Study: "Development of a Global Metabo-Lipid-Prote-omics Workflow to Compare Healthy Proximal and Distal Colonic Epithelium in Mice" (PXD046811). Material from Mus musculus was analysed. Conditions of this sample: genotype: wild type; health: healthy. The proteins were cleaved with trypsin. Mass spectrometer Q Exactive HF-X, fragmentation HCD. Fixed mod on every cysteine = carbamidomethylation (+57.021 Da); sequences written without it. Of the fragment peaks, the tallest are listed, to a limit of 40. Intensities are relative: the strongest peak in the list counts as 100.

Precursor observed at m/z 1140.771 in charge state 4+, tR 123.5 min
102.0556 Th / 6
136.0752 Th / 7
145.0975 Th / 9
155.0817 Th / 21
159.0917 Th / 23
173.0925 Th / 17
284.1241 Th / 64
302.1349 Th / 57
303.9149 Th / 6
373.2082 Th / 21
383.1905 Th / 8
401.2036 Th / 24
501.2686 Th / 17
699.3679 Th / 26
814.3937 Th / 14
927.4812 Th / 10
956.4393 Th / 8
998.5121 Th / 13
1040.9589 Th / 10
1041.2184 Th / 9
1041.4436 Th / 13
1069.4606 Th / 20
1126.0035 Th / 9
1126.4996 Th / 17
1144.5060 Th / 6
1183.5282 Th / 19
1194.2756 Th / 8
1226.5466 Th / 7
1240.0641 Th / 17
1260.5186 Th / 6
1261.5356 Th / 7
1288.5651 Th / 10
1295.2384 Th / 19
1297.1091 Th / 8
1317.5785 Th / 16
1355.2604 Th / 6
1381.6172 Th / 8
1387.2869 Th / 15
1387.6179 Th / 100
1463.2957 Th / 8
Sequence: ATEVPLSWESFNKGDCFIIDLGTEIYQWCGSSCNKYER
Est. probability: 90%
Not ruled out: none
Calculated mass: 4559.0508 Da | Cleavages seen: 10 of 37 | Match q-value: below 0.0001 | Protein match: Scinderin (Scin, Q60604) | Residues: 150-187 | Organism: Mus musculus | Order not fixed by the main ion series: A1-T2, P5-I18, T23-W28, C29-S31, S32-R38
Peak labels:
102.0556 → immonium E
136.0752 → immonium Y
145.0975 → a2
155.0817 → b2-H2O
159.0917 → immonium W
173.0925 → b2
284.1241 → b3-H2O
302.1349 → b3
373.2082 → a4
383.1905 → b4-H2O
401.2036 → b4
956.4393 → y7
1040.9589 → y16^2
1069.4606 → y17^2
1126.0035 → y18^2
1126.4996 → y18^2+i
1183.5282 → y19^2
1240.0641 → y20^2
1260.5186 → y10
1387.2869 → y34^3